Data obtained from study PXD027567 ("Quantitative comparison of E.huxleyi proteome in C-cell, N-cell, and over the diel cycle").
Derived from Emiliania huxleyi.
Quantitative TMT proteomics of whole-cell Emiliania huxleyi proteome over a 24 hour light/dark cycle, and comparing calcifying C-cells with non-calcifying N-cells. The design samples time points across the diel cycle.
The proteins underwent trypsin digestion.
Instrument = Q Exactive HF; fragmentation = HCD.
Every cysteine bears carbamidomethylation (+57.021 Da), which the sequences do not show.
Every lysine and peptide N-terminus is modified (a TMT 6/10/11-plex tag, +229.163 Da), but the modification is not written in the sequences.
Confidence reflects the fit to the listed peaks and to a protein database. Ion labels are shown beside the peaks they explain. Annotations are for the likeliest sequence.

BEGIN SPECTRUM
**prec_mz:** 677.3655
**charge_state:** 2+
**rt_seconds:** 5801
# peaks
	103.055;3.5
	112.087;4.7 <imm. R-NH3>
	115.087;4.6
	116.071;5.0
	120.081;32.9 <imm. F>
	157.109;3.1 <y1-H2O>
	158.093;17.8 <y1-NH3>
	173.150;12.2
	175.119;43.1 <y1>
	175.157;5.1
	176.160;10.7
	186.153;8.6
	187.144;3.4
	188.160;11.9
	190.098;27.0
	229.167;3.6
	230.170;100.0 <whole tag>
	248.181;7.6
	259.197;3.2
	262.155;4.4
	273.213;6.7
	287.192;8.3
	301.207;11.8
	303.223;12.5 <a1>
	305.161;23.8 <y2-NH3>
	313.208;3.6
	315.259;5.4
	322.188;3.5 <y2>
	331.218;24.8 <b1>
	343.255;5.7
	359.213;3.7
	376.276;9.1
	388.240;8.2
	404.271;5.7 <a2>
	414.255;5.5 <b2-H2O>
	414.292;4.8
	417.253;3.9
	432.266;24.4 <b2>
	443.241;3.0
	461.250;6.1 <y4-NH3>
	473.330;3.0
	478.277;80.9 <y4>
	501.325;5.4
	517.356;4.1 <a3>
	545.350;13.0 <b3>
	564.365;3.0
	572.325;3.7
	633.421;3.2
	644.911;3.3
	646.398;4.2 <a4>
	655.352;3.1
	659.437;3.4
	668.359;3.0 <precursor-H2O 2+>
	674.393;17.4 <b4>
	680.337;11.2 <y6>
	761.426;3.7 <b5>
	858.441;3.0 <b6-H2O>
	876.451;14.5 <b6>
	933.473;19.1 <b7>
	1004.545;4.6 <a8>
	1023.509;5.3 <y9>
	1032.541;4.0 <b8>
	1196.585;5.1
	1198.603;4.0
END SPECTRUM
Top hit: TTLESDGVFR
Estimated confidence: confident, 99%
Mods: only the fixed ones
Formula: C56[13C]4H97N14[15N]O20
Monoisotopic mass: 1352.7139 Da
Bond coverage: 9 of 9
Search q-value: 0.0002
Order taken from the database: none